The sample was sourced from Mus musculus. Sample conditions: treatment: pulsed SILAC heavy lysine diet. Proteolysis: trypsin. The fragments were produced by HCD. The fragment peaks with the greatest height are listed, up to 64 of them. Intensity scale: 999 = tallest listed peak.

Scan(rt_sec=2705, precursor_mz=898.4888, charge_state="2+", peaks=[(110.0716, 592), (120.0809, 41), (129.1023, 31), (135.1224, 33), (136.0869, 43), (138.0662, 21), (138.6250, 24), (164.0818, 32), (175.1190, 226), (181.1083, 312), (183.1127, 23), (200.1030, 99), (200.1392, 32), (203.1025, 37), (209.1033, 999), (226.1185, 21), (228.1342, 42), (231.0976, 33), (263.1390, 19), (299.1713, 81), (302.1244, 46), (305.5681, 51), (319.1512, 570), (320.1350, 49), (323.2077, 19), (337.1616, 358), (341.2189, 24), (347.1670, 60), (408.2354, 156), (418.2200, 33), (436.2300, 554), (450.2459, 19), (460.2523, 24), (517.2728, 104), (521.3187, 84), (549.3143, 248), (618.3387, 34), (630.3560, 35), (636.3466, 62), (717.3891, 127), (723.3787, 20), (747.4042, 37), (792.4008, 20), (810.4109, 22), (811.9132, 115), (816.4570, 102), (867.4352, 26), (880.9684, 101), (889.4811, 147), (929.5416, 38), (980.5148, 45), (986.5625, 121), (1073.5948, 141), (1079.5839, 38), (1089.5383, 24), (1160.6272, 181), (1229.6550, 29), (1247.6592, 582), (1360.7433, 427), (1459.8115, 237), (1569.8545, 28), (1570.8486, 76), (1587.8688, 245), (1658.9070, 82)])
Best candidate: HAQVISSSGIVSLGIGDR
How sure: confident, 99%
Modified residues: none; Molecular formula: C76H130N24O26; Error: +2.4 ppm; Source protein: Collagen alpha-3(VI) chain (Col6a3, E9PWQ3)
Ions assigned: 110.0716 immonium H | 175.1190 y1 | 181.1083 a2 | 200.1030 internal AQ | 200.1392 internal QV-CO | 209.1033 b2 | 228.1342 internal QV | 299.1713 internal AQV | 319.1512 b3-H2O | 320.1350 b3-NH3 | 337.1616 b3 | 341.2189 internal QVI | 347.1670 y3 | 408.2354 a4 | 418.2200 b4-H2O | 436.2300 b4 | 460.2523 y4 | 517.2728 y5 | 521.3187 a5 | 549.3143 b5 | 618.3387 b6-H2O | 630.3560 y6 | 636.3466 b6 | 717.3891 y7 | 723.3787 b7 | 792.4008 b8-H2O | 810.4109 b8 | 816.4570 y8 | 867.4352 b9 | 889.4811 precursor-H2O 2+ | 929.5416 y9 | 980.5148 b10 | 986.5625 y10 | 1073.5948 y11 | 1079.5839 b11 | 1160.6272 y12 | 1229.6550 y13-H2O | 1247.6592 y13 | 1360.7433 y14 | 1459.8115 y15 | 1569.8545 y16-H2O | 1570.8486 y16-NH3 | 1587.8688 y16 | 1658.9070 y17